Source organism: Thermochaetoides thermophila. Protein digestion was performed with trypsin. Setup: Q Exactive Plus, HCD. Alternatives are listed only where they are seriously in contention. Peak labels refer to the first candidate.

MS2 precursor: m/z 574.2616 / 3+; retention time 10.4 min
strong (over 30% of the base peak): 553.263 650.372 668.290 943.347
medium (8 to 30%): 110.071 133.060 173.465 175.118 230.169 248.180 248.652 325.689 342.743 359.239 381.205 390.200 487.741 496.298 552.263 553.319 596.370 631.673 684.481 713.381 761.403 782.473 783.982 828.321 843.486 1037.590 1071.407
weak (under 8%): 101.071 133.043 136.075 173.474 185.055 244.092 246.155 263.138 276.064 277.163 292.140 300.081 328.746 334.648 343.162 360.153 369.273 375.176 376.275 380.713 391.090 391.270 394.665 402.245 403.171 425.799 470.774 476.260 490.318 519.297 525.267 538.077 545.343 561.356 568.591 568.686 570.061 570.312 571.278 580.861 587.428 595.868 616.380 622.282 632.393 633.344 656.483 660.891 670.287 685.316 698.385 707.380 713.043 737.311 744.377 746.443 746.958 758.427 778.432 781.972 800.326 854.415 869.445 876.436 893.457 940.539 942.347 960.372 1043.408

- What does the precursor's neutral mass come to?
  1719.763 Da. Working: subtract the proton mass 1.00728 from the m/z, then multiply by 3.

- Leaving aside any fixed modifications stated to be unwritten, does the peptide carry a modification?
  The answer is yes: a TMT 6/10/11-plex tag on the N-terminus, carbamidomethylation on C1, deamidation on N3 and carbamidomethylation on C4.

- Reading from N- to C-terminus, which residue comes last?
  Arginine, R.

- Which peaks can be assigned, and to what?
  imm Q (101.071), imm H (110.071), imm C(cam) (133.043), imm Y (136.075), y1 (175.118), intact tag (230.169), internal DQ (244.092), y2 (246.155), y4++ (248.652), internal N[+0.9840]C[+57.0215] (276.064), y5++ (277.163), internal PGH (292.140), y6++ (325.689), y3 (359.239), y7-NH3++ (381.205), b1 (390.200), internal N[+0.9840]C[+57.0215]D (391.090), internal PGHLA (476.260), y4 (496.298), a2 (525.267), b2 (553.263), y5 (553.319), precursor-NH3+++ (568.591), y6-NH3 (633.344), y6 (650.372), b3 (668.290), y7-NH3 (761.403), y7 (778.432), a4 (800.326), b4 (828.321), y8-NH3 (876.436), y8 (893.457), b5 (943.347), a6 (1043.408), b6 (1071.407)

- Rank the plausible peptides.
  #1 [+229.1629]-C[+57.0215]YN[+0.9840]C[+57.0215]DQPGHLAR - 0.99

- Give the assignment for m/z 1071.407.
  m/z: 1071.407 | Ion: b6 | Description: the first 6 residues (CYNCDQ), charge 1+

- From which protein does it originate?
  CCHC-type domain-containing protein (CTHT_0047210, G0S9U5, Chaetomium thermophilum), residues 41 to 52.

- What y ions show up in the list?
  y1, y2, y3, y4, y5, y6, y7 and y8.

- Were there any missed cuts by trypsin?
  There are none.